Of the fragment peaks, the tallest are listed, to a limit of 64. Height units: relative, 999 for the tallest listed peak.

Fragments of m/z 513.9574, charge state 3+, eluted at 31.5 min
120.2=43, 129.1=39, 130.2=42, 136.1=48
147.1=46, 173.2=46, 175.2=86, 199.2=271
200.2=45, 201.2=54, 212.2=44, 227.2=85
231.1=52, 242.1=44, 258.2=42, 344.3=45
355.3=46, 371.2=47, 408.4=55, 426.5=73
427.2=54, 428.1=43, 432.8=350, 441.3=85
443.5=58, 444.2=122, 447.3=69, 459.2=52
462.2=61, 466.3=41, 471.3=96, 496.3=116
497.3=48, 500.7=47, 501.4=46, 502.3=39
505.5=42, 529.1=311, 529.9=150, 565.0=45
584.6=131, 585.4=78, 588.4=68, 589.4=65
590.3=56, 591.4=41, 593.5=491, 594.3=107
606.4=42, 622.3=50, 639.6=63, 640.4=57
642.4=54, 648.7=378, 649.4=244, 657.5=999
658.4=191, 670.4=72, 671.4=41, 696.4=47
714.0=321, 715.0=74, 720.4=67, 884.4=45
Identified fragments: y1 at 175.2 | a2 at 199.2 | b2 at 227.2 | b3 at 355.3 | y4-H2O at 441.3 | y8++ at 444.2 | y4 at 459.2 | y10++ at 529.1 | y11-H2O++ at 584.6 | y5 at 588.4 | y11++ at 593.5 | y12-H2O++ at 648.7 | y12++ at 657.5 | y13++ at 714.0
Candidate: LLQQGLAQ[Deamidated]VEAGRR (confidence 0.85) or another sequence or form (confidence 0.15)
Calculated monoisotopic mass: 1538.8529 Da
Error: -1.6 ppm
Share of listed intensity explained: 50%
Bond coverage: 8 of 13
Order taken from the database: G5-L6, A7-V9, A11-R13

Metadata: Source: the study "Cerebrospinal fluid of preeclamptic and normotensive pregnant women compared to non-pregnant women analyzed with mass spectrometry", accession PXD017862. Taxon: Homo sapiens. The study asks whether pregnancy-related proteins in cerebrospinal fluid are associated with preeclampsia. CSF collected at spinal anesthesia from preeclamptic women, normotensive pregnant women and non-pregnant women was compared by label-free proteomics. Experimental condition: material: cerebrospinal fluid. The sample was digested using trypsin. The instrument in this experiment was Orbitrap Fusion Lumos; ions were fragmented by HCD. Fragments were measured at unit resolution, so match them within 0.5 m/z.